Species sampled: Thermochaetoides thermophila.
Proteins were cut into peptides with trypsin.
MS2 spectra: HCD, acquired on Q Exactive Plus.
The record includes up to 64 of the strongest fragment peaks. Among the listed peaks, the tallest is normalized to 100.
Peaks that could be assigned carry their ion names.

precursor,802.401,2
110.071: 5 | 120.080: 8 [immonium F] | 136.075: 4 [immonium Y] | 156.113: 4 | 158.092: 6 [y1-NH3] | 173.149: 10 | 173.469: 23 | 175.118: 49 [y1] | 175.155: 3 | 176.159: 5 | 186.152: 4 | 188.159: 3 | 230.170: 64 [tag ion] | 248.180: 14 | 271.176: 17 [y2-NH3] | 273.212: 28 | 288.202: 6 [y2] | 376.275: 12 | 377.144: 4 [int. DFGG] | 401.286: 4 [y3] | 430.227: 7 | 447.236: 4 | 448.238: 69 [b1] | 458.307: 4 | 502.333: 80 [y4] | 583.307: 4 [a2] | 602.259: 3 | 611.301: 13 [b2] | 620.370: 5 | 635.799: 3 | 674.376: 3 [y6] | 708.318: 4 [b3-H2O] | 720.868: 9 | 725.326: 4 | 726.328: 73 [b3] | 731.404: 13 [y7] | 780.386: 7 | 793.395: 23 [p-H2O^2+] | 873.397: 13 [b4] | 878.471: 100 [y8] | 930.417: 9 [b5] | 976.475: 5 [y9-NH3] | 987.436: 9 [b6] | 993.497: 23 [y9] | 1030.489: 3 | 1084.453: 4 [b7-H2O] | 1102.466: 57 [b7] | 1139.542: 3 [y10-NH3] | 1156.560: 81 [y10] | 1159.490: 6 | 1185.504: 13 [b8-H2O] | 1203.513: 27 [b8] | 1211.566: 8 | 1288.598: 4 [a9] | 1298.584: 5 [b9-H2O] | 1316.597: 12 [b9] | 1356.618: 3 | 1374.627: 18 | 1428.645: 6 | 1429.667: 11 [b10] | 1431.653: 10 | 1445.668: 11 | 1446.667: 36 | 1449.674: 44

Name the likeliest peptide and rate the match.
  (+229.16)-W(+31.99)YDFGGDTIIR | fairly confident

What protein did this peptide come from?
L-type lectin-like domain-containing protein (CTHT_0023750, G0S517, Chaetomium thermophilum), residues 49 to 59.

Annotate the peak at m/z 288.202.
Peak at m/z 288.202, assigned y2: the last 2 residues (IR), charge 1+.

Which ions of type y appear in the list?
y1, y2, y3, y4, y6, y7, y8, y9 and y10.

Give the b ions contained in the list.
b1, b2, b3, b4, b5, b6, b7, b8, b9 and b10.